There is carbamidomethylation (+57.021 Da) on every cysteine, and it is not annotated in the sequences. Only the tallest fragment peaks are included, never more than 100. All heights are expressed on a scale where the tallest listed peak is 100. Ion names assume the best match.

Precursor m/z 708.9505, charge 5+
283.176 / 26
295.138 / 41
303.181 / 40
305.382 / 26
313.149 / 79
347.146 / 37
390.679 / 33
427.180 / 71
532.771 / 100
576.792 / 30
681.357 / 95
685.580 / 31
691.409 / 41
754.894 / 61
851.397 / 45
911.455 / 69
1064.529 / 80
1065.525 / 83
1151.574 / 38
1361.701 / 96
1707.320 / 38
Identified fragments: 295.138 is int. QPS-H2O; 313.149 is int. QPS; 427.180 is int. PVDD; 532.771 is y8^2; 681.357 is y11^2; 754.894 is y12^2; 1064.529 is y8; 1065.525 is y8+i; 1151.574 is y9; 1361.701 is y11
Assignment: GALPVDDPNAAAWSQVQPSQFPLSPQVHWQNR 60%
Precursor neutral mass: 3539.716 Da

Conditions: The sample was sourced from Nitrospira moscoviensis. Deep discovery proteomics of the nitrite-oxidizing bacterium Nitrospira moscoviensis grown on nitrite in a membrane bioreactor, to confirm expression of a genome-scale metabolic model. A soluble/whole-cell protein digest was split into 8 high pH reversed-phase fractions, and a membrane protein fraction was digested with five protease schemes; each was injected in duplicate. Recorded for this sample: run type: fraction series; strain: M-1; genome: NZ_CP011801.1; material: cells; medium: NOB mineral salts medium with nitrite; setting: membrane bioreactor, steady state; extract: soluble protein fraction, high pH reversed-phase fractionated; fraction: high pH fraction 7. Enzymatic digestion was performed using trypsin. Source instrument: Q Exactive.